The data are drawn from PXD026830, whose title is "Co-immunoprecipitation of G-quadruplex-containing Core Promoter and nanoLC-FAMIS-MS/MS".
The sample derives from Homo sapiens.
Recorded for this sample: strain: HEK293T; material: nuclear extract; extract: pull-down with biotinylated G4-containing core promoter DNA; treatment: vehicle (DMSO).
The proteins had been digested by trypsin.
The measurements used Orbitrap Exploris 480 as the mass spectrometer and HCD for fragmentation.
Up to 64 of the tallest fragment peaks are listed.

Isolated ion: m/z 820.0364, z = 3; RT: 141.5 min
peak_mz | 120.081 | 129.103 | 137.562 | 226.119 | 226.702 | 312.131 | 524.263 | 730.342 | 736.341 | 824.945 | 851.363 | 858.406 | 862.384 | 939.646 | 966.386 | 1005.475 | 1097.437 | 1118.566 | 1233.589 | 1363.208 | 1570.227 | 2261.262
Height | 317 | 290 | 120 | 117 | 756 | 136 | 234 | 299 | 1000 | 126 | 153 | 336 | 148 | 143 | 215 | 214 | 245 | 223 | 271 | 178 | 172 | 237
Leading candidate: TRDELDQFLDKMDDPDYWR - 99%
Share of listed intensity explained: 59%; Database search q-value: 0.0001; Protein match: Ribosome biogenesis protein BOP1 (BOP1, Q14137); Protein's organism: Homo sapiens; Observed mass: 2457.087 Da
Annotation:
* 120.081 = imm. F
* 524.263 = y3
* 730.342 = b6
* 736.341 = y5
* 851.363 = y6
* 858.406 = b7
* 966.386 = y7
* 1005.475 = b8
* 1097.437 = y8
* 1118.566 = b9
* 1233.589 = b10